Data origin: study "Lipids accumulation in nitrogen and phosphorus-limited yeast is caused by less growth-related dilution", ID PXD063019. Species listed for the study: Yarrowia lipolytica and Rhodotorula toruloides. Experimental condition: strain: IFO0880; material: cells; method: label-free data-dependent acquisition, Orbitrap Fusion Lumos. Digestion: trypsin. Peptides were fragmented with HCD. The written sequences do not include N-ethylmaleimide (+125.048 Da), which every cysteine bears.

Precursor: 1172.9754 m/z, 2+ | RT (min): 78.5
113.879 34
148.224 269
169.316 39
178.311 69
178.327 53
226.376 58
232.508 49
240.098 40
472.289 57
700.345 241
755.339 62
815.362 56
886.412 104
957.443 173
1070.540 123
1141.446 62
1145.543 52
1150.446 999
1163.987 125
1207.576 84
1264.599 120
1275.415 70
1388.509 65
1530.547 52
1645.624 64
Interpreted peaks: y4 at 472.289; y5 at 700.345; y6 at 815.362; y7 at 886.412; y8 at 957.443; y9 at 1070.540; y10 at 1207.576; y11 at 1264.599; y14²⁺ at 755.339; b10 at 1275.415; b11 at 1388.509; b14 at 1645.624; parent-H2O²⁺ at 1163.987
Interpretation: Q(deam)CYSCGGMGHLAADCPSIR (95%)
PTMs: deamidation on Q1
Molecular formula: C97H145N27O33S4
Monoisotopic mass: 2343.9381 Da
Mass error: -0.8 ppm
Cleavages seen: 9 of 18
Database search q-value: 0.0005